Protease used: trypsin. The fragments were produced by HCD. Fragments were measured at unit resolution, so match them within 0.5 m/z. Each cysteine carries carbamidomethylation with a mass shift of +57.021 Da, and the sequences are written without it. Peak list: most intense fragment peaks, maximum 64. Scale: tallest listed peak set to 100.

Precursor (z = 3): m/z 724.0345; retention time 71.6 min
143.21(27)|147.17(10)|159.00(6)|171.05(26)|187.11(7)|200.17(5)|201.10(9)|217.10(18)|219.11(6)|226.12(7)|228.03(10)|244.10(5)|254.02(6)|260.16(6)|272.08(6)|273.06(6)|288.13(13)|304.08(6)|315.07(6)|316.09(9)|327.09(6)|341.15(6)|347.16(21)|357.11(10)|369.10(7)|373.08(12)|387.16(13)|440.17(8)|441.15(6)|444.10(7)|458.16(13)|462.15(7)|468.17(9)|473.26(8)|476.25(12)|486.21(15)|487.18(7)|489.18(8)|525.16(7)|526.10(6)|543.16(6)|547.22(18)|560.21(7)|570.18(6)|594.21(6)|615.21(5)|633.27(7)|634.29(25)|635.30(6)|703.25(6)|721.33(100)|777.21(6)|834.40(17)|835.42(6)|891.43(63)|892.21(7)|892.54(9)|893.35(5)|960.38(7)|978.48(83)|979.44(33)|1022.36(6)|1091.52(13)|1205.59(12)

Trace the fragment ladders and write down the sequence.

For the precursor at m/z 724.0345 in charge state 3+, the neutral mass is 2169.082 Da.

y series | from C-terminus | start H2O + H+ (19.018):
y1 147.17: +128.15 = K/Q
y2 260.16: +112.99 = L/I
y3 347.16: +87.00 = S
y4 476.25: +129.09 = E
y5 547.22: +70.97 = A
y6 634.29: +87.07 = S
y7 721.33: +87.04 = S
y8 834.40: +113.07 = L/I
y9 891.43: +57.03 = G
y10 978.48: +87.05 = S
y11 1091.52: +113.04 = L/I
y12 1205.59: +114.07 = N
Intact peptide (MH+) less the final y ion: 964.50 = residues not identified by this step

b-ion ladder, read starting at the N-terminus, from a single proton (1.007):
b2 171.05: +170.04 = a gap that fits A + V, or G + L/I (order open)
b3 272.08: +101.03 = T
b4 387.16: +115.08 = D
b5 486.21: +99.05 = V
b6 633.27: +147.06 = F

The complement of y 1205.59 lies 332.24 from b 633.27: residues not identified by this step

That gives {170.04}TDVF{332.24}NLSGLSSAESL(K/Q); these steps do not settle the rest. Leu and Ile weigh the same, so both are written L.

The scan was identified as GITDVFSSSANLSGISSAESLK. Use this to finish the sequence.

The gap of 170.04 is GI, calculated 170.106.
The gap of 332.24 is SSSA, calculated 332.133.
The whole peptide comes to 2169.080 Da, against 2169.082 measured.

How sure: very high, 99%
Annotated peaks: 721.33 (y7), 978.48 (y10), 891.43 (y9), 979.44 (y10 13C), 171.05 (b2), 634.29 (y6), 347.16 (y3), 547.22 (y5), 834.40 (y8), 486.21 (b5), 387.16 (b4), 458.16 (y4-H2O or a5), 1091.52 (y11), 476.25 (y4), 1205.59 (y12), 147.17 (y1), 468.17 (b5-H2O), 369.10 (b4-H2O), 960.38 (y10-H2O), 487.18 (b5 13C), 633.27 (b6), 272.08 (b3), 260.16 (y2), 254.02 (b3-H2O), 635.30 (y6 13C), 835.42 (y8 13C), 615.21 (b6-H2O), 244.10 (a3)